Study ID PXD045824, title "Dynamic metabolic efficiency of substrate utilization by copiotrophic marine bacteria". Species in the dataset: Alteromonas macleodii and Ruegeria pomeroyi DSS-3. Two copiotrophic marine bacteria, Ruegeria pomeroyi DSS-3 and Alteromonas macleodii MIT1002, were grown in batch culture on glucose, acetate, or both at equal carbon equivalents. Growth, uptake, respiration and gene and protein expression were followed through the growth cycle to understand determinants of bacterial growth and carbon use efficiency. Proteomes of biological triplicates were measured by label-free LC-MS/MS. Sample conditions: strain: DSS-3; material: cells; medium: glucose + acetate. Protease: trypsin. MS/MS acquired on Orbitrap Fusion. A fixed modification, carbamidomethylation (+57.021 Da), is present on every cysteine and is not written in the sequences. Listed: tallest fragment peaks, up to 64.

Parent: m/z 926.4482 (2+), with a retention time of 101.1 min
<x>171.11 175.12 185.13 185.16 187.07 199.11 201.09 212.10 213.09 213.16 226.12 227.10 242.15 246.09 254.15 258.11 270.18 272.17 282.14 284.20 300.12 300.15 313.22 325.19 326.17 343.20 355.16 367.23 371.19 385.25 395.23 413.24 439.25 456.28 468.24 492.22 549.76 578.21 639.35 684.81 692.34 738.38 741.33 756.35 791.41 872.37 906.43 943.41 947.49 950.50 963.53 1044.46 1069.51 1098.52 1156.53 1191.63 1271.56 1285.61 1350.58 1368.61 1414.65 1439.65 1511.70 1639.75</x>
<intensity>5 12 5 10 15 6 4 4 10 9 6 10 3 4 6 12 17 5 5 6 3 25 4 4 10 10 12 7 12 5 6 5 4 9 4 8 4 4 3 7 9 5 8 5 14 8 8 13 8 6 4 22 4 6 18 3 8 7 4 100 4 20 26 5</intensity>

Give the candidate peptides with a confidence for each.
EGLLAPDSYDVTVGMER
Assignment confidence: highly likely, 90%

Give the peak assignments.
175.12 y_1; 492.22 y_4; 692.34 y_6; 791.41 y_7; 906.43 y_8; 1156.53 y_10; 1271.56 y_11; 1368.61 y_12; 684.81 y_12 2+; 1439.65 y_13; 187.07 b_2; 300.15 b_3; 413.24 b_4; 282.14 b_3-H2O; 395.23 b_4-H2O; 385.25 a_4; 171.11 int(GL); 185.13 int(LA); 213.09 int(PD); 284.20 int(GLL); 300.12 int(PDS); 578.21 int(PDSYD)

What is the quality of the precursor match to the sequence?
The error is +5.3 ppm, given a calculated m/z of 926.4433.